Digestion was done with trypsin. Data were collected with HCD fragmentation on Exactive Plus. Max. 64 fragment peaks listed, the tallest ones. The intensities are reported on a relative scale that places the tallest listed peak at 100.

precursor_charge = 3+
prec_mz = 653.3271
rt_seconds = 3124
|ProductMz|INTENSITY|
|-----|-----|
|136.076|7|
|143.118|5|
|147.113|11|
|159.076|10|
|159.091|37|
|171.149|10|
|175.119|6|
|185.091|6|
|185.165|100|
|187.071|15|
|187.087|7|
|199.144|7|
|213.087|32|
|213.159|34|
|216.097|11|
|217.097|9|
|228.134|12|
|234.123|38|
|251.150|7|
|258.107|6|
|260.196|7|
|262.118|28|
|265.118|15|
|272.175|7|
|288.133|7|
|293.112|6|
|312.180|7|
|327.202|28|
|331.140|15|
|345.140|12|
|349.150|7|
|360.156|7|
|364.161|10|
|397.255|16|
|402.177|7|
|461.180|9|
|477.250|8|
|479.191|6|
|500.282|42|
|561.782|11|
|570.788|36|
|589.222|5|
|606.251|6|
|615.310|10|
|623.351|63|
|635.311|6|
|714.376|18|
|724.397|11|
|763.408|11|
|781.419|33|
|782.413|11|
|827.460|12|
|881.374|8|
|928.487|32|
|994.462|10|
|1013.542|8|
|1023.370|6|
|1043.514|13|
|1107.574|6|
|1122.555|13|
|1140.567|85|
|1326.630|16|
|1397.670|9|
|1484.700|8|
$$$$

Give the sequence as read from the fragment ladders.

The precursor has m/z 653.3271 and charge 3+, which gives a neutral mass of 1956.959 Da.

Starting from water plus a proton (19.018), the y series reads from the C-terminus:
y1 147.113: +128.095 = K
y2 260.196: +113.083 = L/I
y3 397.255: +137.059 = H
y5 623.351: +226.096 = a mass that would fit E + P
y6 724.397: +101.046 = T
y7 781.419: +57.022 = G
y8 928.487: +147.068 = F
y9 1043.514: +115.027 = D
y10 1140.567: +97.053 = P
y? 1326.630: +186.063 = a mass that would fit W, or A + D, or E + G
y? 1397.670: +71.040 = A
y? 1484.700: +87.030 = S
Remaining mass between the last y ion and MH+: 473.27 = a stretch of undetermined residues

b series read N-terminus first; origin at a proton (1.007):
b2 213.159: +212.152 = a mass that would fit L/I + V
b3 327.202: +114.043 = N

Between the cleavages of b 327.202 and y 1484.700, by the precursor mass: 147.07 = F

These singly charged ions give only part of the sequence: (212.152 Da)NFSA(186.063 Da)PDFGT(226.096 Da)HLK. Each L may be isoleucine.

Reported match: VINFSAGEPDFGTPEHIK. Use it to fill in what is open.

VI weighs 212.152, for the gap of 212.152.
GE weighs 186.064, for the gap of 186.063.
PE weighs 226.095, for the gap of 226.096.
Whole peptide: calculated 1956.958 Da, measured 1956.959.

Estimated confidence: very strong
Annotated peaks: 147.113 -> y1+ +K; 260.196 -> y2+ +I; 397.255 -> y3+ +H; 623.351 -> y5+ +PE; 312.180 -> y5++; 724.397 -> y6+ +T; 781.419 -> y7+ +G; 928.487 -> y8+ +F; 1043.514 -> y9+ +D; 1140.567 -> y10+ +P; 570.788 -> y10++; 635.311 -> y11++ +E; 1326.630 -> y12+ +G; 1397.670 -> y13+ +A; 1484.700 -> y14+ +S; 213.159 -> b2+ +VI; 327.202 -> b3+ +N; 763.408 -> y7-H2O+; 1122.555 -> y10-H2O+; 561.782 -> y10-H2O++; 615.310 -> b6-NH3+; 185.165 -> a2+; 159.076 -> internal SA; 185.091 -> internal PD-CO; 187.071 -> internal GE; 213.087 -> internal PD; 216.097 -> internal SAG; 228.134 -> internal IN; 234.123 -> internal NF-CO; 251.150 -> internal HI; 258.107 -> internal AGE; 262.118 -> internal NF; 331.140 -> internal NFS-H2O; 345.140 -> internal SAGE; 349.150 -> internal NFS; 360.156 -> internal PDF; 364.161 -> internal PEH